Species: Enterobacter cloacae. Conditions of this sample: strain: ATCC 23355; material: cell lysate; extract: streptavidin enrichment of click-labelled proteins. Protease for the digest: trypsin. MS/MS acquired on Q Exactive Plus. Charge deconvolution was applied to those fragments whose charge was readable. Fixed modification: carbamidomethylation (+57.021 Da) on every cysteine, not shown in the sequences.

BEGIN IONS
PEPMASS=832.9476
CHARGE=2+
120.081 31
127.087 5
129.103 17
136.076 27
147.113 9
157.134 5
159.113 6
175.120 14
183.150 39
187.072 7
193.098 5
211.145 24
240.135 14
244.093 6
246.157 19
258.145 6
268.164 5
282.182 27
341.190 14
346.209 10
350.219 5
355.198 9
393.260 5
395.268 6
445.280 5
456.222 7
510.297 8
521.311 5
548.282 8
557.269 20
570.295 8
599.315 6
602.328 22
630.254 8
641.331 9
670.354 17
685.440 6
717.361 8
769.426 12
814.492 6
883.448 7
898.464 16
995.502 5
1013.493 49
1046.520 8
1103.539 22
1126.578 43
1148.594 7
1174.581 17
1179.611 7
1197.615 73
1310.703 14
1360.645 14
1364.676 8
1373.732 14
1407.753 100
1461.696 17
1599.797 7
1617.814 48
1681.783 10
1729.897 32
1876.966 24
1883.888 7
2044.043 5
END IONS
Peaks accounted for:
y(1) +K 147.11
y(3) +GH 341.19
y(4) +D 456.22
y(5) +T 557.27
y(6) +I 670.35
y(7) +V 769.43
y(8) +E 898.46
y(9) +D 1013.49
y(10) +L 1126.58
y(11) +A 1197.62
y(11)++ 599.32
y(12) +I 1310.70
y(13) +P 1407.75
b(3) +GSL 258.15
b(4) +P 355.20
y(1)-H2O 129.10
y(11)-H2O 1179.61
b(3)-H2O 240.14
b(6)-H2O 521.31
internal-LP-CO 183.15
internal-LP 211.15
internal-PIA 282.18
internal-LPIA 395.27
internal-PIALD 510.30
What it could be:
1. GSLPIALDEVITDGHK	0.99
Modified residues: none; Theoretical neutral mass: 1663.8781 Da; Precursor error: +1.5 ppm; Matched intensity: 53%; Bonds covered: 12 of 15; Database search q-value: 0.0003; Observed mass: 1663.881 Da; Stretches of unproven order: G1-L3, G14-H15